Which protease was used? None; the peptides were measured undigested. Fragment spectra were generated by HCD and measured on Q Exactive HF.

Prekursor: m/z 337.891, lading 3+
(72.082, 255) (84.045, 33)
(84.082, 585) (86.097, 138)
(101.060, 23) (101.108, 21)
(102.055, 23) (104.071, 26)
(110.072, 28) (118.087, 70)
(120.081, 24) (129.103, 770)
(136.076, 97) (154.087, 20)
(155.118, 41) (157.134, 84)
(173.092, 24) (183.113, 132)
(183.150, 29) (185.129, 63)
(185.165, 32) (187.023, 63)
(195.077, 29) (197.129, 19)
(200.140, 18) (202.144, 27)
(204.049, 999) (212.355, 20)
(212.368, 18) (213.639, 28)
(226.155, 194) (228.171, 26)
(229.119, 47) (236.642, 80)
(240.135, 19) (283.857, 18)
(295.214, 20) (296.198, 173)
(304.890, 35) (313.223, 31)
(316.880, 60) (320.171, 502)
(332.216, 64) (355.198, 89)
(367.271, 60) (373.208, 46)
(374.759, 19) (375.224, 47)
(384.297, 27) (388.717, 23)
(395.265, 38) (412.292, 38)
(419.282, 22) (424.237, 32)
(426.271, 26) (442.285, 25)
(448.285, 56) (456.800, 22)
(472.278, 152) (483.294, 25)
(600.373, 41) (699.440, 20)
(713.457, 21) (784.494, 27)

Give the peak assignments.
Imm-V 72.08; Imm-E-18 84.05; Imm-K-17 84.08; Imm-L/I 86.10; a1 101.11; Imm-E 102.06; y1 118.09; b2-17 183.11; b2 200.14; y2-18 229.12; y4^2+ 236.64; b3-18 295.21; b3-17 296.20; b3 313.22; p-17^3+ 332.22; internal PKE 355.20; b7-17^2+ 374.76; y3 375.22; a4 384.30; b4-17 395.27; b4 412.29; y8^2+ 442.29; y4 472.28; internal KPKE 483.29; y5 600.37; y6 699.44

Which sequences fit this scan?
KALVKPKEV (confidence 99%)

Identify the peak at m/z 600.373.
m/z 600.373 = y5; the last 5 residues (KPKEV), charge 1+.

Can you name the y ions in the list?
y1, y3, y4, y5, y6 and y8.